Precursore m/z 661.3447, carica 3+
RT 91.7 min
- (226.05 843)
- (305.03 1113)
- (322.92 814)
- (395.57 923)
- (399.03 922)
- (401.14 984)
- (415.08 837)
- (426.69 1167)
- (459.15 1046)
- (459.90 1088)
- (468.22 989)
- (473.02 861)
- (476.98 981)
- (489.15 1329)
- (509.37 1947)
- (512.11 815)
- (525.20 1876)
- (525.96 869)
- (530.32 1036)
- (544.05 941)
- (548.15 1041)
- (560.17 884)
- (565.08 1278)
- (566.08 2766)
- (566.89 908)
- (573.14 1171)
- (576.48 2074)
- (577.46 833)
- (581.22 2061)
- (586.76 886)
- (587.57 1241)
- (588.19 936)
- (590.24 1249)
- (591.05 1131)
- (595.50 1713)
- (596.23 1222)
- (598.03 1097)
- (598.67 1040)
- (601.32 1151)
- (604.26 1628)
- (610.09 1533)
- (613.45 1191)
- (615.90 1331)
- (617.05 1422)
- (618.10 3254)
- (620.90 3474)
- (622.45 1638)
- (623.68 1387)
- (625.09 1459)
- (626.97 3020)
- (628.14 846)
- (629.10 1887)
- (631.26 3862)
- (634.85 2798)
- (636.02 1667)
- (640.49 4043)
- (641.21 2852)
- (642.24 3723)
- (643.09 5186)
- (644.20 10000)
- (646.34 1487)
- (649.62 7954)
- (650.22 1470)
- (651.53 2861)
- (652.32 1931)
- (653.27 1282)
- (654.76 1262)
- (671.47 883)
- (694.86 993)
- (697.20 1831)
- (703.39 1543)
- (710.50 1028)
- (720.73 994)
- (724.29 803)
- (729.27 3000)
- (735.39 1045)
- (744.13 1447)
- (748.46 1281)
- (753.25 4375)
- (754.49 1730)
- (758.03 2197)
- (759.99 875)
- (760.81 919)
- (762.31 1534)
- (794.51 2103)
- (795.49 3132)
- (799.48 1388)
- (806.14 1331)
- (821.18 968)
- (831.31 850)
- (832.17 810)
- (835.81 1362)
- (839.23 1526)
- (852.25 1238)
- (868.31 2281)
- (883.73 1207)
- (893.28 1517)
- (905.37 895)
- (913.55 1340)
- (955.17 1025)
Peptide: EALYLIQDAIQQAGYTGK (0.99)
Molecular formula: C89H140N22O29 | Calculated mass: 1981.0157 Da | Precursor mass error: -1.7 ppm | Share of listed intensity explained: 18% | Bonds covered: 10 of 17 | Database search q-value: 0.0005 | Neutral mass: 1981.012 Da | Order taken from the database: E1-Y4, D8-A9, Y15-K18
Annotation: 468.22 = y4, 509.37 = b9^2+, 525.20 = y5, 566.08 = b10^2+, 576.48 = y11^2+, 590.24 = b5, 596.23 = y6, 620.90 = b11-H2O^2+, 640.49 = y12^2+, 703.39 = b6, 724.29 = y7, 729.27 = b13^2+, 753.25 = y14^2+, 758.03 = b14^2+

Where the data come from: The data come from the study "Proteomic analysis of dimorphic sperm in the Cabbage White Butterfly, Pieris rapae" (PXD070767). Species sampled: Pieris rapae rapae. Sample details: health: wild-caught adult male. Digestion protease: trypsin. Measured on Orbitrap Fusion Lumos (CID). MS2 resolution: low (0.5 m/z tolerance).